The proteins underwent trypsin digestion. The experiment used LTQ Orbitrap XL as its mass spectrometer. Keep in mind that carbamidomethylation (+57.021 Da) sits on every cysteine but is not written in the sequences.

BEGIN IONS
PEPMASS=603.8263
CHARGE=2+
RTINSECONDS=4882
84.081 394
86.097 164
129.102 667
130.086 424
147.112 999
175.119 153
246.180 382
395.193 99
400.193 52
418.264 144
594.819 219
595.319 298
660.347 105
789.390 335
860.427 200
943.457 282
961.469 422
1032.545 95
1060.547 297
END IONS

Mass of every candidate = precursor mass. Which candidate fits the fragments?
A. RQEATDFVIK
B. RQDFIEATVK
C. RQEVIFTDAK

B = RQDFIEATVK.

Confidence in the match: 99%
Peak identities: 84.081 imm(K-NH3), 86.097 imm(L/I), 129.102 y1-H2O, 130.086 y1-NH3, 147.112 y1, 246.180 y2, 395.193 b6 2+, 400.193 b3, 418.264 y4, 594.819 precursor-H2O 2+, 595.319 precursor-NH3 2+, 660.347 b5, 789.390 b6, 860.427 b7, 943.457 b8-H2O, 961.469 b8, 1032.545 y9-H2O, 1060.547 b9